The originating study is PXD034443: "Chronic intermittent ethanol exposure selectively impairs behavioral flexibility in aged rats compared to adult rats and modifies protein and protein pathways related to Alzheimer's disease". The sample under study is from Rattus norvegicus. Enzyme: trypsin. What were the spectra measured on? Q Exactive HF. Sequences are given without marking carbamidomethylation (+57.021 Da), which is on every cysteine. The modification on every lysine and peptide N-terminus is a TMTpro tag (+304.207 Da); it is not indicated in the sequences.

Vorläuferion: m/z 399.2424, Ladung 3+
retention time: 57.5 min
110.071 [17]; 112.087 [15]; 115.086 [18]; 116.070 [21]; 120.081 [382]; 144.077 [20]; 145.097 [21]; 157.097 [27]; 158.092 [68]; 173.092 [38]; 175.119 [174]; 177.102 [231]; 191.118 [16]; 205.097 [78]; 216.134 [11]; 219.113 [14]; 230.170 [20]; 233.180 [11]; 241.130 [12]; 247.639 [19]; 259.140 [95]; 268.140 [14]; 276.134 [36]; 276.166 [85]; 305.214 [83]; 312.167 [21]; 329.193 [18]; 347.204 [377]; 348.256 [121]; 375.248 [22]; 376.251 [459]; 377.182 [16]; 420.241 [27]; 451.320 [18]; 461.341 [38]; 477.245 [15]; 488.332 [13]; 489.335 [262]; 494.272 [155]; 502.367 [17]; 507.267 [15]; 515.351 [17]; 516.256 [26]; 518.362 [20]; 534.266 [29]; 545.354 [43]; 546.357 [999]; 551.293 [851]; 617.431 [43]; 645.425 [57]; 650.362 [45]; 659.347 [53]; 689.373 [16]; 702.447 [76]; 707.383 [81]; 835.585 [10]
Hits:
  ALGVGFATR (high)
Mods: only the fixed ones
Calculated mass: 1194.7045 Da
Share of listed intensity explained: 92%
Cleavages seen: 8 of 8
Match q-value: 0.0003
Source protein: Fatty acid-binding protein, brain (Fabp7, P55051)
Species: Rattus norvegicus
Neutral mass: 1194.705 Da
Order taken from the database: none
Interpreted peaks: imm(R-NH3) = 112.087, imm(F) = 120.081, AT-CO internal = 145.097, GV internal = 157.097, y1-NH3 = 158.092, AT internal = 173.092, y1 = 175.119, GF-CO internal = 177.102, FA-CO internal = 191.118, GF internal = 205.097, FA internal = 219.113, y4^2+ = 247.639, y2-NH3 = 259.140, GFA internal = 276.134, y2 = 276.166, cleaved tag = 305.214, y3-H2O = 329.193, y3 = 347.204, a1 = 348.256, b1 = 376.251, GFAT internal = 377.182, a2 = 461.341, y4-NH3 = 477.245, b2 = 489.335, y4 = 494.272, a3 = 518.362, y5-NH3 = 534.266, b3 = 546.357, y5 = 551.293, a4 = 617.431, b4 = 645.425, y6 = 650.362, y7-H2O = 689.373, b5 = 702.447, y7 = 707.383